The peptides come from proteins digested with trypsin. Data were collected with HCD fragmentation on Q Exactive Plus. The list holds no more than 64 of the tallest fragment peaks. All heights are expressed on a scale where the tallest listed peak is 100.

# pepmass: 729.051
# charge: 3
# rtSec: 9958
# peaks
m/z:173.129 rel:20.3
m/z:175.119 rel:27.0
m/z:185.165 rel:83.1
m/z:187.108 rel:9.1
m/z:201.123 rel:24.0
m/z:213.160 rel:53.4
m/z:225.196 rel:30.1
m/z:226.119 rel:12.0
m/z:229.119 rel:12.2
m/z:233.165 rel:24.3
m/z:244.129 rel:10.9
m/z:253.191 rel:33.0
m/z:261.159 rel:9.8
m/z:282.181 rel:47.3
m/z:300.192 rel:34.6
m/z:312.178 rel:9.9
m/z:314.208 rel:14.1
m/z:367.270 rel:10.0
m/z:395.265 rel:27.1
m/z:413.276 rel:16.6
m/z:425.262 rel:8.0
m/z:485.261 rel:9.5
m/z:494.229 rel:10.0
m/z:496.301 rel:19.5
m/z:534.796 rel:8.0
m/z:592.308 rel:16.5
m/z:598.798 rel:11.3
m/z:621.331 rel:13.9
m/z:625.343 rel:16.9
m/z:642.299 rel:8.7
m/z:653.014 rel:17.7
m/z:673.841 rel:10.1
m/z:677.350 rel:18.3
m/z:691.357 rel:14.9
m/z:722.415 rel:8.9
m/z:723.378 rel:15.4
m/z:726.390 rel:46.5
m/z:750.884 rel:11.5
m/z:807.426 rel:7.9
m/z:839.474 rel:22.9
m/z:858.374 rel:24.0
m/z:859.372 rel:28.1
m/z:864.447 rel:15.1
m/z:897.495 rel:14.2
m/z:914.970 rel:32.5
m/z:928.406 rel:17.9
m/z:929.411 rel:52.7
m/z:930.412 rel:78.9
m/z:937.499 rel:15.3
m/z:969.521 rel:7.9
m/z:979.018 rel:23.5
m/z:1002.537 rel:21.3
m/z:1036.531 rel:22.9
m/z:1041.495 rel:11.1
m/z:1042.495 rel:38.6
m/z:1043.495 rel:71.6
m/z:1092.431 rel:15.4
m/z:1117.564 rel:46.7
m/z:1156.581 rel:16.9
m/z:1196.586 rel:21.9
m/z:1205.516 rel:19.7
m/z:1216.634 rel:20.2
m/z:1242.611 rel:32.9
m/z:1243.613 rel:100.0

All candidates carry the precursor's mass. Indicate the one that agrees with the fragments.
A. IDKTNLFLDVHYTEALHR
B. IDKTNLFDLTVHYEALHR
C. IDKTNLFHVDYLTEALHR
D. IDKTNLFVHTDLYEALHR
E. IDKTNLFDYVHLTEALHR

It is C, IDKTNLFHVDYLTEALHR. The counts of b and y ions that match are 15 for A, 14 for B, 23 for C, 16 for D and 17 for E.

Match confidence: very strong
Fragment assignments:
175.119: y1
201.123: a2
229.119: b2
312.178: y2
425.262: y3
485.261: b8^2+
496.301: y4
534.796: b9^2+
592.308: b10^2+
625.343: y5
653.014: y16^3+
673.841: b11^2+
677.350: y11^2+
691.357: y17^3+
723.378: p-17^3+
726.390: y6
750.884: y12^2+
807.426: y13^2+
839.474: y7
864.447: y14^2+
914.970: y15^2+
969.521: b8
979.018: y16^2+
1002.537: y8
1036.531: y17^2+
1117.564: y9
1216.634: y10